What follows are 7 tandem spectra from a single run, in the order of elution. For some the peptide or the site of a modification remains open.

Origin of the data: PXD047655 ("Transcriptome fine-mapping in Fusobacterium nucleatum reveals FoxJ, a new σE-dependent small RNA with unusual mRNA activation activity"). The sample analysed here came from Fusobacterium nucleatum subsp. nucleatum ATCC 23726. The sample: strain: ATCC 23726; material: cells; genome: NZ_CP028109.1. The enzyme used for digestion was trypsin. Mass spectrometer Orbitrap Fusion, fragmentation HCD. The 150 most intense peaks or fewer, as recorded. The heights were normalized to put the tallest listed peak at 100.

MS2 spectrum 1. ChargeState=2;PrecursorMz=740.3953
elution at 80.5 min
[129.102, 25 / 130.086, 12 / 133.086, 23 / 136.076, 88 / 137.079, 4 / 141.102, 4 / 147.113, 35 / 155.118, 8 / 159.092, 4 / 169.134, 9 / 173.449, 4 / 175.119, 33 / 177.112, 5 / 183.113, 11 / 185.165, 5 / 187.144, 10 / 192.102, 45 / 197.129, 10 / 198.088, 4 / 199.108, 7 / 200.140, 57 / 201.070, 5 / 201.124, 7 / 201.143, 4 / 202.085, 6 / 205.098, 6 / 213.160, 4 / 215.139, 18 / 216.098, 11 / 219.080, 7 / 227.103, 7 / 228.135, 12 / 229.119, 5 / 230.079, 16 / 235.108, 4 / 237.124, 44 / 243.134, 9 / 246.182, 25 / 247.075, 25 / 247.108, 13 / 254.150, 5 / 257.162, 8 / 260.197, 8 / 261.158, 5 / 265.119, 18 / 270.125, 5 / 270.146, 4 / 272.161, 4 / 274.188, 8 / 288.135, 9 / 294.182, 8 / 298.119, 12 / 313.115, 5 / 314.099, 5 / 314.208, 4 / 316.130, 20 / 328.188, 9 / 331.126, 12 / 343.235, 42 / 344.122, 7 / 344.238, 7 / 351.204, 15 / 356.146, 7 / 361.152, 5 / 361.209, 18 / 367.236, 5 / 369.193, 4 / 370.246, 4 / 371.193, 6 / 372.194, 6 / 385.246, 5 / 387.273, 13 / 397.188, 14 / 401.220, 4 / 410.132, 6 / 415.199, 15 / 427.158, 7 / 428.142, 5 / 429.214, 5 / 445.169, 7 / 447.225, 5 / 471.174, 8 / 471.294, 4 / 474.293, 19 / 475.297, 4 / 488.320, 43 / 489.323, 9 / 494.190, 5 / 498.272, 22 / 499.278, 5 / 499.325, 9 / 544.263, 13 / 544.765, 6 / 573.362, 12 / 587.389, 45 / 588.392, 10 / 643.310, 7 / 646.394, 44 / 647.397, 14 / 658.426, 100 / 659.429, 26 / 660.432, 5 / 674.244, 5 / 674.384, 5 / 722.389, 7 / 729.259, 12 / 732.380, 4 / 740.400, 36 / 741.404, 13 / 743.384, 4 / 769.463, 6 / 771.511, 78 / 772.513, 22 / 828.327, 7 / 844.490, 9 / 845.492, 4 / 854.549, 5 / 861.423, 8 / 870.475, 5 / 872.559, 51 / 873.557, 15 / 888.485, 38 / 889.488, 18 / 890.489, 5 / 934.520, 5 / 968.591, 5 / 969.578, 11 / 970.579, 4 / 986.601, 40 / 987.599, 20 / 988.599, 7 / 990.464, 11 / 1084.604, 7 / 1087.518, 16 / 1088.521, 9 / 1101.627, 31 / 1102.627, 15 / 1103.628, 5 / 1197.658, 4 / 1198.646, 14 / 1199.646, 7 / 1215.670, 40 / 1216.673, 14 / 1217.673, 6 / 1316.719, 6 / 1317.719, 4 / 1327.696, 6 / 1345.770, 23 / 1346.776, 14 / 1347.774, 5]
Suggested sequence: YTNDNTLAVTLVR
Chance of being right: 0.98
Also possible: none in contention
PTMs: none | Matched intensity: 52% | Cleavages seen: 12 of 12 | Precursor neutral mass: 1478.776 Da
Assigned peaks:
175.119: y1
274.188: y2
387.273: y3
488.320: y4
587.389: y5
658.426: y6
771.511: y7
872.559: y8
986.601: y9
1101.627: y10
1215.670: y11
1316.719: y12
265.119: b2
494.190: b4
257.162: y2-NH3
370.246: y3-NH3
471.294: y4-NH3
854.549: y8-H2O
968.591: y9-H2O
969.578: y9-NH3
1084.604: y10-NH3
1197.658: y11-H2O
1198.646: y11-NH3
247.108: b2-H2O
361.152: b3-H2O
237.124: a2
740.400: p++
183.113: internal-VT-H2O
185.165: internal-LV-CO
187.144: internal-TL-CO
197.129: internal-TL-H2O
198.088: internal-TN-H2O
201.124: internal-VT
213.160: internal-LV
215.139: internal-TL
216.098: internal-TN
230.079: internal-ND
254.150: internal-AVT-H2O
272.161: internal-AVT
313.115: internal-TND-H2O
314.208: internal-VTL
331.126: internal-TND
344.122: internal-NDN
385.246: internal-TLAV
445.169: internal-TNDN
136.076: imm Y
137.079: imm Y isotope
489.323: y4 isotope
588.392: y5 isotope
659.429: y6 isotope
660.432: y6 2nd isotope
772.513: y7 isotope
873.557: y8 isotope
970.579: y9-NH3 isotope
987.599: y9 isotope
988.599: y9 2nd isotope
1102.627: y10 isotope
1103.628: y10 2nd isotope
1199.646: y11-NH3 isotope
1216.673: y11 isotope
1217.673: y11 2nd isotope
1317.719: y12 isotope
Probably co-isolated: MDFPEEDEEVLK (2+), giving y1 147.113, b2 247.075, y2 260.197, y6 732.380, y7 861.423, y8 990.464, y9 1087.518

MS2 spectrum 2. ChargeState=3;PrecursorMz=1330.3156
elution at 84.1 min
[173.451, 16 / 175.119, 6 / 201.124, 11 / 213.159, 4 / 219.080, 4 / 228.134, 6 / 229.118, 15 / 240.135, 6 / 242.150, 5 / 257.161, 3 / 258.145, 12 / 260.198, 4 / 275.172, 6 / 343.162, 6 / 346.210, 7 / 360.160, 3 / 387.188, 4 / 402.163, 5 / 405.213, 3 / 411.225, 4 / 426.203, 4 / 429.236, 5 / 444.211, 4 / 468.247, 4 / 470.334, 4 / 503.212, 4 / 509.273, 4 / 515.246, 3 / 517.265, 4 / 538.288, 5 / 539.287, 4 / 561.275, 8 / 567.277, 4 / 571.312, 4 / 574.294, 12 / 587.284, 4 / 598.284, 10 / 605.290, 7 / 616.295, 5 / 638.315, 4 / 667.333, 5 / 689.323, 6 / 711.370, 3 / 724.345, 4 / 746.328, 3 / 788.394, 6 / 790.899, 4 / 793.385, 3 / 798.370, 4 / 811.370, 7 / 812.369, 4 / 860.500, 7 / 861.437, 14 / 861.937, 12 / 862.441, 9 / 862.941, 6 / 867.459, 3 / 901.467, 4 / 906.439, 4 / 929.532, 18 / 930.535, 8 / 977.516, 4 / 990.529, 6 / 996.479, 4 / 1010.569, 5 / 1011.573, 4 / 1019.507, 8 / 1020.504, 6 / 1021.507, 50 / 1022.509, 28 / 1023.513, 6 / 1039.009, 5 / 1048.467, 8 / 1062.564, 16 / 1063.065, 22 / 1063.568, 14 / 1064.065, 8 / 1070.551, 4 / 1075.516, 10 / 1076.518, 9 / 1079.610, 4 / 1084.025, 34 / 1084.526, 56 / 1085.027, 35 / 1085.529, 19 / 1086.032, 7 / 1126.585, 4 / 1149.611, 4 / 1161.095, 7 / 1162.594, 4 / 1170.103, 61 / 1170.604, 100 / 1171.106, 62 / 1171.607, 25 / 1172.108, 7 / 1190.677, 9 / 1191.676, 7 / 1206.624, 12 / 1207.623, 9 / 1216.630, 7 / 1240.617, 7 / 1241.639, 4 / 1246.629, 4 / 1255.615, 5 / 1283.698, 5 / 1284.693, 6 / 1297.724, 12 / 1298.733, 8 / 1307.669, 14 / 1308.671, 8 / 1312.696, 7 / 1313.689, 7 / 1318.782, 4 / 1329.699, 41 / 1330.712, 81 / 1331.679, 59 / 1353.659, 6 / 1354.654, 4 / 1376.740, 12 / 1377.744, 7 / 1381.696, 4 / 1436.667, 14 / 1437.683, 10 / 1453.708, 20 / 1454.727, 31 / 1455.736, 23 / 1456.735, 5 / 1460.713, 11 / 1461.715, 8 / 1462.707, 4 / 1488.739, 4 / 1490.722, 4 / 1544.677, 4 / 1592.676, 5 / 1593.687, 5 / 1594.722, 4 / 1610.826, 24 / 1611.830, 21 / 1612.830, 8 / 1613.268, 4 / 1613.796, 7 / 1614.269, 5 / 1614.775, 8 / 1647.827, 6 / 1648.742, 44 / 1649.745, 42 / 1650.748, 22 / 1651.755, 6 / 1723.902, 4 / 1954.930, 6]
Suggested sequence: no confident match
Precursor neutral mass: 3987.925 Da

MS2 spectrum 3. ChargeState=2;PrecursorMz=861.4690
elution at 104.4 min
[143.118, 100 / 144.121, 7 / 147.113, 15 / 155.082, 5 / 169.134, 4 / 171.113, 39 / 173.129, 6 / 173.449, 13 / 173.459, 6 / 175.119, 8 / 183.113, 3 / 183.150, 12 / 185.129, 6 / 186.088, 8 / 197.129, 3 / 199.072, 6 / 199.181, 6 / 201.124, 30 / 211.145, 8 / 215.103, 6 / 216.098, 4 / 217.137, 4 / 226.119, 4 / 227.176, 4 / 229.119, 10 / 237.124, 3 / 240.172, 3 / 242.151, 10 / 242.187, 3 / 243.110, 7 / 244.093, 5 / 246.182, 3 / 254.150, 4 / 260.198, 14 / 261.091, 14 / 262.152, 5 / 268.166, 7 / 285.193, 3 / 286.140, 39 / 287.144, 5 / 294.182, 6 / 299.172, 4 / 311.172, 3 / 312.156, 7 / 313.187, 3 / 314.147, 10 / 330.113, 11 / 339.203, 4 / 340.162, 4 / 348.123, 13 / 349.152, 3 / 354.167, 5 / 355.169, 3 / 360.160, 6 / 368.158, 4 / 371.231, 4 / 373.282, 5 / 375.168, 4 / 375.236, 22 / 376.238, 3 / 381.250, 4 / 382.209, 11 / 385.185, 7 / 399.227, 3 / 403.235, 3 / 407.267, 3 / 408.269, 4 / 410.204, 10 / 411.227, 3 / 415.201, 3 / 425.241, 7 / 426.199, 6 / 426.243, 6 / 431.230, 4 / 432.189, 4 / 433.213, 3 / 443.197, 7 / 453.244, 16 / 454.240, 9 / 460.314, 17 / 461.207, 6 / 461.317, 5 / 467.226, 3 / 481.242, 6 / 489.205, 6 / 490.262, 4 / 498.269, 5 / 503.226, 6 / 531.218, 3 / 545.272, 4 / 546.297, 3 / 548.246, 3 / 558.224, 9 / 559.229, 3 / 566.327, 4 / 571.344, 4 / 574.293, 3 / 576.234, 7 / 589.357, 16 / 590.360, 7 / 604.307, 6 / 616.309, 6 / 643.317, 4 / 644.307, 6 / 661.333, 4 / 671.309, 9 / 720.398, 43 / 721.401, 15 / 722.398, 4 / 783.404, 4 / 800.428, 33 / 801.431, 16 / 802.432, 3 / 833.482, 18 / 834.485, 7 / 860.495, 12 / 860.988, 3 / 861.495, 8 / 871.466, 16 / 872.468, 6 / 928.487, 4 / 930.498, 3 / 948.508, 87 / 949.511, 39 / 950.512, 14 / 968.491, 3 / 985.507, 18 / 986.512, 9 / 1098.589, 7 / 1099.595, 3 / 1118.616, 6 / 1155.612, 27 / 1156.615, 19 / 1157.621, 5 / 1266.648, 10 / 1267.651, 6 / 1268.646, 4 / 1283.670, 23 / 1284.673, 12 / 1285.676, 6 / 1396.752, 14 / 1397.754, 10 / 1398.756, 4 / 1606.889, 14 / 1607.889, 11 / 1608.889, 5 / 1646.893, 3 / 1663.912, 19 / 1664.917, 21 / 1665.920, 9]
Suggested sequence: unidentified
Precursor neutral mass: 1720.923 Da

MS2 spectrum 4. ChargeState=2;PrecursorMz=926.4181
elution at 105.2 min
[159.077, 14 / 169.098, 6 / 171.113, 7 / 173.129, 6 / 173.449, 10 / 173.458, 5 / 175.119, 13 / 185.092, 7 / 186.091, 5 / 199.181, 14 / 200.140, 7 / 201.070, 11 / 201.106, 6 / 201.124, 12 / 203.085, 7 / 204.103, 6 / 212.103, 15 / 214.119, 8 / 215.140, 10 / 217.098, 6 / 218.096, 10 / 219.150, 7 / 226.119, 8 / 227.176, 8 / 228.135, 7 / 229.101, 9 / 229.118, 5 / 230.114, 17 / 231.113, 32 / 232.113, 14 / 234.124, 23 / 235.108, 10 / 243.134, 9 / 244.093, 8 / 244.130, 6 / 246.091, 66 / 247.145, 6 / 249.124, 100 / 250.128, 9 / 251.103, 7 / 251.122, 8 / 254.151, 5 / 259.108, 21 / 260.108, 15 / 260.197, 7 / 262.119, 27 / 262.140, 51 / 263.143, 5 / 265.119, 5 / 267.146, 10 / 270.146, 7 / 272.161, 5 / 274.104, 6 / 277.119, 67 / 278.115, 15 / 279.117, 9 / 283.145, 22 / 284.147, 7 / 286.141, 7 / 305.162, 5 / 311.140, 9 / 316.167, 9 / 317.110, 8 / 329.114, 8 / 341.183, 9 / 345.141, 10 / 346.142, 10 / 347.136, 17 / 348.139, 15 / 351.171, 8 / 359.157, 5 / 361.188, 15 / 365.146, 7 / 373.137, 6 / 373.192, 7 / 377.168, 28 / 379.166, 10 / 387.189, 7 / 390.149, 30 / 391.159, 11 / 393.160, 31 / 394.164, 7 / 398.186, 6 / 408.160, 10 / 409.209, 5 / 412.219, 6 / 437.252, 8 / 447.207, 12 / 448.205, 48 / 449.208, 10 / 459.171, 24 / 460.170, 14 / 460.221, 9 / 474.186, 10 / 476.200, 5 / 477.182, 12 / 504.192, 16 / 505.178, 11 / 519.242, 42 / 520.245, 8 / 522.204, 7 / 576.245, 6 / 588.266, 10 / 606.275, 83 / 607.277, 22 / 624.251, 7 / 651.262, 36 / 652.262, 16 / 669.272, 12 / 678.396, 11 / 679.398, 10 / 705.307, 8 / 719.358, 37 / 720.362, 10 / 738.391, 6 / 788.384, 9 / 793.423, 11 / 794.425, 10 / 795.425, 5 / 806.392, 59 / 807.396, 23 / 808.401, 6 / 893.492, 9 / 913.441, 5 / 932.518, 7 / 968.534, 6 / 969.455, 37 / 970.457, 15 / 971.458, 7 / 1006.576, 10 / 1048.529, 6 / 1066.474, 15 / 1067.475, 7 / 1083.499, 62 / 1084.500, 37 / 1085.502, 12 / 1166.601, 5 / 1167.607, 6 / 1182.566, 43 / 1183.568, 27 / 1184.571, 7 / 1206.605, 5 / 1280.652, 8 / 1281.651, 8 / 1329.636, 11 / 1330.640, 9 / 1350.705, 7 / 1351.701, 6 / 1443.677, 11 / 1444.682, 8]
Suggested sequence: no reliable match
Precursor neutral mass: 1850.822 Da
Seems to contain ions of: EFMNFVNYSLSAADDK (2+), giving y2 262.140, b2 277.119, y3 377.168, b3 408.160, y4 448.205, y5 519.242, b4 522.204, y6 606.275, b5 669.272, y7 719.358, y8 806.392, y9 969.455, y10 1083.499, y11 1182.566, y12 1329.636, y13 1443.677

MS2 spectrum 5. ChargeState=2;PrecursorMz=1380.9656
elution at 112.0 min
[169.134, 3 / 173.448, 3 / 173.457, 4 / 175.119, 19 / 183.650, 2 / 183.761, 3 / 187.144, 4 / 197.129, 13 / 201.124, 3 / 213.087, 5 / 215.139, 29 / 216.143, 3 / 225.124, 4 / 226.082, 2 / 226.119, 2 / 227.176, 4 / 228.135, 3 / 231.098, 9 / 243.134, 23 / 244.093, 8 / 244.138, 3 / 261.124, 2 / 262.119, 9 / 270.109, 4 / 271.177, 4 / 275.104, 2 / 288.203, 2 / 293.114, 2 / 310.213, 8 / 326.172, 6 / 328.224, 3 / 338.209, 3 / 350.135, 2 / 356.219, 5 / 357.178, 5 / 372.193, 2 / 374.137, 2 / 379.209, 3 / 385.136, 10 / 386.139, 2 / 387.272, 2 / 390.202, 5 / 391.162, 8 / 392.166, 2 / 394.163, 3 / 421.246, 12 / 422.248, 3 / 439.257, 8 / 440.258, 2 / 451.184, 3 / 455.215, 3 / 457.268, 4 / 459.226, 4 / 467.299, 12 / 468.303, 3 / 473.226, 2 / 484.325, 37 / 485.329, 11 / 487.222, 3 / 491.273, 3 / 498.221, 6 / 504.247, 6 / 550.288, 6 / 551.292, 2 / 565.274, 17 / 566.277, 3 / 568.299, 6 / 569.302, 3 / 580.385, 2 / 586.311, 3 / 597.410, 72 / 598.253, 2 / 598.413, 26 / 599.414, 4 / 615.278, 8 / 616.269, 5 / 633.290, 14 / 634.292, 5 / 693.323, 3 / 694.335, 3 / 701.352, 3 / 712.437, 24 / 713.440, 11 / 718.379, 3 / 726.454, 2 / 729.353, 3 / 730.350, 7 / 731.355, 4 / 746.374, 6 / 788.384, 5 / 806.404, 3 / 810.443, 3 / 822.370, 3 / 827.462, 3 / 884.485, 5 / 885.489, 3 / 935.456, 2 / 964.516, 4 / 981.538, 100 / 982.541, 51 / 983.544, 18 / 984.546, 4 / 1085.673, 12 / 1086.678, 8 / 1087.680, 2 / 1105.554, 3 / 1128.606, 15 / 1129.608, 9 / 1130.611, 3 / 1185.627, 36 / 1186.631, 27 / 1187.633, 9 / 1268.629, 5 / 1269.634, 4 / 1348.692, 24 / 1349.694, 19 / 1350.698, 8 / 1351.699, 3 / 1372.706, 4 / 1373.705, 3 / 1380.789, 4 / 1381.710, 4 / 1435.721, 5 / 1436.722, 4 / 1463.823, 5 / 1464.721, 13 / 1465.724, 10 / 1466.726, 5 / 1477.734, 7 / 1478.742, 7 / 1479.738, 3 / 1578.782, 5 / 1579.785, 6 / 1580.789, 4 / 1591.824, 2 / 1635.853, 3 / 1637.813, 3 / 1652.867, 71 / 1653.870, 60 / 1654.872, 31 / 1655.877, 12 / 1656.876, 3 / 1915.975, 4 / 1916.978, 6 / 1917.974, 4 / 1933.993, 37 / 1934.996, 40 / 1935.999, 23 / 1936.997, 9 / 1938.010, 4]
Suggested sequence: unknown
Precursor neutral mass: 2759.917 Da

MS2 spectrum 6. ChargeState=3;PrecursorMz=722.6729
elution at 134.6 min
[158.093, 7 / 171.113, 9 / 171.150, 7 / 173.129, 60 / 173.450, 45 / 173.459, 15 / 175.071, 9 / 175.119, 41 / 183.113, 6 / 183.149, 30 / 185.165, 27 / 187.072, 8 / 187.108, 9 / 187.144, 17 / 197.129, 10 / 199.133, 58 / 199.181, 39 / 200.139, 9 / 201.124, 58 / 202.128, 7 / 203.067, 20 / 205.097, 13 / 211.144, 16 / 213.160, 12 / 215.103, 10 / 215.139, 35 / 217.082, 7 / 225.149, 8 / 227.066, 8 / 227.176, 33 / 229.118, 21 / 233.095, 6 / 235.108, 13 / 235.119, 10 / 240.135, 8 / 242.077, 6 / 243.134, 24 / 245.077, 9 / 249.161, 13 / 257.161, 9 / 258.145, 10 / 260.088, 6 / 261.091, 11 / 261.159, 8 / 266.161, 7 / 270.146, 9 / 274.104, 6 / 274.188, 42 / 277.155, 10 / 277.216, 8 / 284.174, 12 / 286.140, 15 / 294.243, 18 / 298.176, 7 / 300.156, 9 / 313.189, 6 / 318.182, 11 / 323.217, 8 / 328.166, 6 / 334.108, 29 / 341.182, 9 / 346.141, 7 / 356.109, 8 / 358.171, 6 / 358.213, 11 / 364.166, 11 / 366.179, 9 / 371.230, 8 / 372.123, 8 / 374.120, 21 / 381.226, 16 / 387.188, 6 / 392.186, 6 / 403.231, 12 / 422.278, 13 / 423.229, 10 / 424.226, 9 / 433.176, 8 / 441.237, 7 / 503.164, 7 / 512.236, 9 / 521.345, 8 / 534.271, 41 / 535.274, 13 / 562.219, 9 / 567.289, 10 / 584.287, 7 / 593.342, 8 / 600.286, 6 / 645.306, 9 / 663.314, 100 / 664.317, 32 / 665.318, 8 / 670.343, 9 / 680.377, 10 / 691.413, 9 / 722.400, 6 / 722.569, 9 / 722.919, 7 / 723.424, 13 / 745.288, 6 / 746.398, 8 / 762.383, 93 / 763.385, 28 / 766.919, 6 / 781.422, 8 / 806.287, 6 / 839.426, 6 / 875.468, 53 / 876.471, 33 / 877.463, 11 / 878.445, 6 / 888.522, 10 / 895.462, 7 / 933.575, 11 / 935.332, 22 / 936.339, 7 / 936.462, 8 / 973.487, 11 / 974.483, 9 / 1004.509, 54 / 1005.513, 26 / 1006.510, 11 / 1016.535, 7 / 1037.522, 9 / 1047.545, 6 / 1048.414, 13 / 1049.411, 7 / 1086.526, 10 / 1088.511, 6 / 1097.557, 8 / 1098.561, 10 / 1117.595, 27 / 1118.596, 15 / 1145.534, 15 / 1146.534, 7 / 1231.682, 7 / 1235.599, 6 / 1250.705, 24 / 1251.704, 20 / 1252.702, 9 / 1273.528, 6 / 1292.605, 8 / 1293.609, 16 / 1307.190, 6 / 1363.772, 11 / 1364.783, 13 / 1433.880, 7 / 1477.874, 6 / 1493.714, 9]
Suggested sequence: unidentified
Precursor neutral mass: 2164.997 Da
Seems to contain ions of: SDMVEDEELLELVEMEVR (3+), giving y1 175.119, b2 203.067, y2 274.188, b3 334.108, y3 403.231, b4 433.176, y4 534.271, b5 562.219, y5 663.314, y6 762.383, b7 806.287, y7 875.468, b8 935.332, y8 1004.509, b9 1048.414, y9 1117.595

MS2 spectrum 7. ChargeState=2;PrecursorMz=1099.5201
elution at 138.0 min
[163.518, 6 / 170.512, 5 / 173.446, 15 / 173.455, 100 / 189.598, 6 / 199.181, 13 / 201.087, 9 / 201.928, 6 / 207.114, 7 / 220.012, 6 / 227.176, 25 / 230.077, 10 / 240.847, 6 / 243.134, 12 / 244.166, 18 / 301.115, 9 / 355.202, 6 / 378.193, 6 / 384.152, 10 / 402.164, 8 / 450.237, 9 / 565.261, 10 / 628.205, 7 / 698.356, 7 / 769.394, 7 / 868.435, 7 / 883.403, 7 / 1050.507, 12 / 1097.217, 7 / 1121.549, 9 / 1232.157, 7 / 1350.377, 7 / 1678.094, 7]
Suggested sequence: no peptide assigned
Precursor neutral mass: 2197.026 Da